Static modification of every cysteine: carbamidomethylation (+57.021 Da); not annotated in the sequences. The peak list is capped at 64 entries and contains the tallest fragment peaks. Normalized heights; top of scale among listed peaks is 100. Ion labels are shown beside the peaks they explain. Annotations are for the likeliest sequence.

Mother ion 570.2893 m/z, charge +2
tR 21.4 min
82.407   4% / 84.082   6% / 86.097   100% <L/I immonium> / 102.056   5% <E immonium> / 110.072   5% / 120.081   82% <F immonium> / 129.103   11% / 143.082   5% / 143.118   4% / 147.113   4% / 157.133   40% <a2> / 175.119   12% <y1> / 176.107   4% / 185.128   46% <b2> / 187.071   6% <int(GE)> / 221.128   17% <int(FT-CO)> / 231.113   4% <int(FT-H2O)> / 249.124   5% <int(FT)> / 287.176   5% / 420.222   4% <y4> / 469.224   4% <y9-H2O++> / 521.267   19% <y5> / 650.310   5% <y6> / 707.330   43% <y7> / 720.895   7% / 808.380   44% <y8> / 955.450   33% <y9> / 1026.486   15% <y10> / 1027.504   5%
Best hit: IAFTGETSTGR (firm)
Modified residues: none
Elemental formula: C48H78N14O18
Monoisotopic mass: 1138.5619 Da
Precursor error: +1.9 ppm
Protein match: Aldehyde dehydrogenase (CCNA_03695, A0A0H3CCV8)
Protein positions: 236-246
Precursor neutral mass: 1138.564 Da
Order taken from the database: S8-G10

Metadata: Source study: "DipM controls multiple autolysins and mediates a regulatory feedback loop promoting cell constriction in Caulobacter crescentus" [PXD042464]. The material is from Caulobacter vibrioides. The study maps protein interaction partners of the cell-division regulator DipM and its autolysin targets in Caulobacter crescentus by crosslinking co-immunoprecipitation and mass spectrometry. These runs belong to the SdpA-FLAG bait experiment, in which the FLAG-tagged lytic transglycosylase SdpA is compared with an untagged SdpA control strain. Sample conditions: strain: NA1000 derivative; material: cells; extract: anti-FLAG co-immunoprecipitation after formaldehyde crosslinking. Digested with trypsin. Setup: Q Exactive Plus, HCD.